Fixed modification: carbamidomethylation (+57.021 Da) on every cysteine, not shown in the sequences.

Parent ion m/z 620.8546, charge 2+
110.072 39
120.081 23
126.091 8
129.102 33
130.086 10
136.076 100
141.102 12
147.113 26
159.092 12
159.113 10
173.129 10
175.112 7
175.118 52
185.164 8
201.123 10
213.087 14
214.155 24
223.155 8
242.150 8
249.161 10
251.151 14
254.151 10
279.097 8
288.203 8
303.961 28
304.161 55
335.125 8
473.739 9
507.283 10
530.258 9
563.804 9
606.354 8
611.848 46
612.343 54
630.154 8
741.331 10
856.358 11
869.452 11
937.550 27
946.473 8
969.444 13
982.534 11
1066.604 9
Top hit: QLLSLRPEER (very likely)
Molecular formula: C53H93N17O17
Calculated monoisotopic mass: 1239.6935 Da
Backbone bonds with an ion: 4 of 9
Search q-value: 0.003
Source protein: ATP-dependent DNA helicase Q4 (Recql4, Q75NR7)
Location: 1153-1162
Order not fixed by the main ion series: Q1-L2, L3-R6, P7-E8
Assigned peaks:
ion	m/z
y1	175.118
a2	214.155
b2	242.150
y2	304.161
y4	530.258
p-H2O^2+	611.848
p-NH3^2+	612.343
y7-NH3	869.452
b8	937.550
y8-NH3	982.534
b9	1066.604

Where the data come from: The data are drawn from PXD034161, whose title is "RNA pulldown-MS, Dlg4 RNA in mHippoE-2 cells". Origin (species): Mus musculus. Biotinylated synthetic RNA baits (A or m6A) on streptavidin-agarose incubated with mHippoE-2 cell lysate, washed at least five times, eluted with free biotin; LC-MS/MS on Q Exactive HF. Sample conditions: strain: mHippoE-2; material: hippocampal cell line lysate; extract: RNA pulldown, streptavidin-agarose, biotin elution. Protease for the digest: trypsin. The data come from Q Exactive HF.